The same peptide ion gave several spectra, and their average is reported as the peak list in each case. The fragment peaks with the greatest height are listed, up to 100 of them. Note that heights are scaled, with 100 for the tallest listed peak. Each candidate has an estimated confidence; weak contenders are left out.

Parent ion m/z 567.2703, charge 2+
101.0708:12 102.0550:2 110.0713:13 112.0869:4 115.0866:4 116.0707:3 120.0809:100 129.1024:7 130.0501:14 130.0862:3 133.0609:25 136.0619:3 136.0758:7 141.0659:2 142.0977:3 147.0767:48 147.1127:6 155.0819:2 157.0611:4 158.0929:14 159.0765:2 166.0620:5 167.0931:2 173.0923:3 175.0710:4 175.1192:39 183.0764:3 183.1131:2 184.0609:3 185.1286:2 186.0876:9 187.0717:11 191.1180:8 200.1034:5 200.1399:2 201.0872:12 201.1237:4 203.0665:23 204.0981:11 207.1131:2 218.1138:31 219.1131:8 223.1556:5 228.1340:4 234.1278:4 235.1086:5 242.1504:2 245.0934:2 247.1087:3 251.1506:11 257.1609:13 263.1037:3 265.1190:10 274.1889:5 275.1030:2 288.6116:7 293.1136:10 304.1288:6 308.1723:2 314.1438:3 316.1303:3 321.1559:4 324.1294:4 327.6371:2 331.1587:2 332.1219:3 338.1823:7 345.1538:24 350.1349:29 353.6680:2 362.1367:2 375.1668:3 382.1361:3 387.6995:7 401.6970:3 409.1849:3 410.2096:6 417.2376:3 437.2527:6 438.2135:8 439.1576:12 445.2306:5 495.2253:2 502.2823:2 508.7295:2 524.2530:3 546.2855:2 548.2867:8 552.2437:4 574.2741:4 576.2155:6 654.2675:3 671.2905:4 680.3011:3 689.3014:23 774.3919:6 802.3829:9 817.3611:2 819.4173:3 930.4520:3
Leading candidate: LHGHEDLQAN
Certainty: 0.99
Explained intensity: 24%
Protein's organism: Escherichia coli
Annotated peaks: imm Q at 101.07, imm E at 102.06, imm H at 110.07, y1 at 133.06, y2-H2O at 186.09, y2-NH3 at 187.07, y2 at 204.10, a2 at 223.16, b2 at 251.15, b3 at 308.17, y3-H2O at 314.14, b6 2+ at 345.15, b7 2+ at 401.70, a4 at 417.24, b4 at 445.23, a5 at 546.29, b5 at 574.27, b6-H2O at 671.29, b6 at 689.30, a7 at 774.39, b7 at 802.38, b8 at 930.45

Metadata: The sample derives from Escherichia coli. MS/MS fragmentation: HCD.